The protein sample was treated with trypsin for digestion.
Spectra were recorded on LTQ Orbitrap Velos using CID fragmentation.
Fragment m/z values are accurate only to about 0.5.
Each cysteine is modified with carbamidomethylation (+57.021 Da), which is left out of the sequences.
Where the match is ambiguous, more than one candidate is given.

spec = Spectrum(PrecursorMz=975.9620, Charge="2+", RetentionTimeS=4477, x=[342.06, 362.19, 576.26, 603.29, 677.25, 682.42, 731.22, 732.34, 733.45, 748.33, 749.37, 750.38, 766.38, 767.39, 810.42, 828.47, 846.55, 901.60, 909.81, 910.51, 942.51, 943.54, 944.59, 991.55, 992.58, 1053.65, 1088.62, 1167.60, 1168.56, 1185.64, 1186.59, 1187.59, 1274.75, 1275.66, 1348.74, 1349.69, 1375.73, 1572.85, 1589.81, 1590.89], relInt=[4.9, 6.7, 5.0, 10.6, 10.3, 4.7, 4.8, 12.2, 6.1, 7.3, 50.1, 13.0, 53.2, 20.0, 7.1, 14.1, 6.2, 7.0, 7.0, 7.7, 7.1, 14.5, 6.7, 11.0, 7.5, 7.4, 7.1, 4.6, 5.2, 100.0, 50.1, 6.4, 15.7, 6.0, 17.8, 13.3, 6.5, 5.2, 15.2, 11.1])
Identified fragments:
* 362.19 = y3+ +TQN
* 576.26 = y5+ +DV
* 677.25 = y6+ +T
* 1185.64 = y11+
* 1348.74 = y12+ +Y
* 603.29 = b5+
* 766.38 = b6+ +Y
* 991.55 = b8+ +PQ
* 1274.75 = b11+ +PSV
* 1375.73 = b12+ +T
* 1589.81 = b14+ +DV
* 942.51 = y9-H2O+
* 943.54 = y9-NH3+
* 1167.60 = y11-H2O+
* 1168.56 = y11-NH3+
* 748.33 = b6-H2O+
* 749.37 = b6-NH3+
* 1572.85 = b14-NH3+
* 750.38 = b6-NH3+ M+1
* 767.39 = b6+ M+1
* 944.59 = y9-NH3+ M+1
* 992.58 = b8+ M+1
* 1186.59 = y11+ M+1
* 1275.66 = b11+ M+1
* 1349.69 = y12+ M+1
* 1590.89 = b14+ M+1
Candidate sequences:
* NVQFNYPQPSVTDVTQN | 99%
Mass error: -1.3 ppm
Share of listed intensity explained: 82%
Backbone bonds with an ion: 6 of 16
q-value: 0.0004
Precursor neutral mass: 1949.909 Da
Specificity: one end was not made by the enzyme
Residues whose order the peaks leave open: N1-N5, P7-Q8, P9-V11, D13-V14, T15-N17